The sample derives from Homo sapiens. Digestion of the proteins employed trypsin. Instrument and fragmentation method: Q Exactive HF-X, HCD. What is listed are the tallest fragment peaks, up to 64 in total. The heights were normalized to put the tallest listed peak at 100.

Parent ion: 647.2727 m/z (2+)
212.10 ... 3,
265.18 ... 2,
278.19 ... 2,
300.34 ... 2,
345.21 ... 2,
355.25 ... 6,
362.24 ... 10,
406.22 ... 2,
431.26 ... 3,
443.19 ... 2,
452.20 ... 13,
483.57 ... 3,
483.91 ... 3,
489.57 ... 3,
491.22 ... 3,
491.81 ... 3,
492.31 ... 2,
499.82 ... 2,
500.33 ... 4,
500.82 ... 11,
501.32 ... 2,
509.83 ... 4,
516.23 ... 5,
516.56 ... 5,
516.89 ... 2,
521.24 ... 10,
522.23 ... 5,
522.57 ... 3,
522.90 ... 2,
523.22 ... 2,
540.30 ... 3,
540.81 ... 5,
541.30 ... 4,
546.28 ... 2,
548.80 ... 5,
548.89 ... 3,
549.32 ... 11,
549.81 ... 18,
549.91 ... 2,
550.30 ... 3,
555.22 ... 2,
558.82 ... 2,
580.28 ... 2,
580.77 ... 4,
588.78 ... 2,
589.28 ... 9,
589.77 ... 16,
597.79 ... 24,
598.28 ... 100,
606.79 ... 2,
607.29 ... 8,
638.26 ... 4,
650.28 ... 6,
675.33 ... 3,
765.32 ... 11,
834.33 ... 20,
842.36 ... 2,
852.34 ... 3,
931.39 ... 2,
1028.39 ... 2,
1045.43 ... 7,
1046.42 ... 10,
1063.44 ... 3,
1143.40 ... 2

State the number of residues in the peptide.
The peptide is 10 residues long.

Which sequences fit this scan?
R[Label:13C(6)]NEDEDS[Phospho]PNK[Label:2H(4)]
Conf.: 99%

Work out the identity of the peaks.
265.18 y2
362.24 y3
406.22 b3
521.24 b4
650.28 b5
765.32 b6
1143.40 b9
345.21 y3-17
431.26 y4-98
546.28 y5-98
675.33 y6-98
834.33 b7-98
931.39 b8-98
1045.43 b9-98
523.22 b9-98^2
598.28 prec-98^2
638.26 prec-18^2
212.10 internal PN

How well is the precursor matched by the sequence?
Error in ppm: +2.3 (calculated m/z 647.2712).

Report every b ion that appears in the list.
b3, b4, b5, b6 and b9.